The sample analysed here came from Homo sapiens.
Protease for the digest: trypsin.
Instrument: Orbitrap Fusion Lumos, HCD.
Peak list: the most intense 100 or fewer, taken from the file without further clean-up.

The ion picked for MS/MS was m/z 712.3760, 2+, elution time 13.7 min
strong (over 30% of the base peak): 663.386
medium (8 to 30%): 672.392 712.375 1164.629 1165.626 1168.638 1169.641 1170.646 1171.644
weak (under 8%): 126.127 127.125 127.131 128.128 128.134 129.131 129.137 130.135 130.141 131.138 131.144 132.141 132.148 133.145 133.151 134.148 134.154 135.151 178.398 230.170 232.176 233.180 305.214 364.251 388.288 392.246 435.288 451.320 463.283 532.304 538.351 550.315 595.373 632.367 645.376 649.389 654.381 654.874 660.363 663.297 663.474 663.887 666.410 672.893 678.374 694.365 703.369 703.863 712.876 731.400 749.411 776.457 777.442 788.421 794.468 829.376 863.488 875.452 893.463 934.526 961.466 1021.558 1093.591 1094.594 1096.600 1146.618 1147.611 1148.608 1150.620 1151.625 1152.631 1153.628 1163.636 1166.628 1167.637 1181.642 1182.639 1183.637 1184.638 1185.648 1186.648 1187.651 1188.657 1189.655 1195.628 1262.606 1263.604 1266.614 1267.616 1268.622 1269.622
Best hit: [+304.2071]-SAS[+79.9663]QAGSK[+304.2071]
Match confidence: confident
Modifications: a TMTpro tag on the N-terminus, phosphorylation on S3 and a TMTpro tag on K8; Calculated mass: 1422.7365 Da; Backbone bonds with an ion: 7 of 7; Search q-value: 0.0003; Source protein: Centromere protein V (CENPV, Q7Z7K6); Taxon: Homo sapiens; Observed mass: 1422.737 Da; Order not shown by the fragments: none
Assigned peaks: 126.127 (tag reporter) | 127.125 (tag reporter) | 127.131 (tag reporter) | 128.128 (tag reporter) | 128.134 (tag reporter) | 129.131 (tag reporter) | 129.137 (tag reporter) | 130.135 (tag reporter) | 130.141 (tag reporter) | 131.138 (tag reporter) | 131.144 (tag reporter) | 132.141 (tag reporter) | 132.148 (tag reporter) | 133.145 (tag reporter) | 133.151 (tag reporter) | 134.148 (tag reporter) | 134.154 (tag reporter) | 135.151 (tag reporter) | 305.214 (cleaved tag) | 364.251 (a1) | 392.246 (b1) | 435.288 (a2) | 451.320 (y1) | 463.283 (b2) | 532.304 (b3-H3PO4) | 538.351 (y2) | 595.373 (y3) | 649.389 (y4-NH3) | 660.363 (b4-H3PO4) | 663.386 (precursor-H3PO4²⁺) | 663.887 (precursor-H3PO4²⁺ iso1) | 666.410 (y4) | 703.369 (precursor-H2O²⁺) | 712.375 (precursor²⁺) | 712.876 (precursor²⁺ iso1) | 731.400 (b5-H3PO4) | 776.457 (y5-H2O) | 777.442 (y5-NH3) | 788.421 (b6-H3PO4) | 794.468 (y5) | 829.376 (b5) | 863.488 (y6-H3PO4) | 875.452 (b7-H3PO4) | 934.526 (y7-H3PO4) | 961.466 (y6)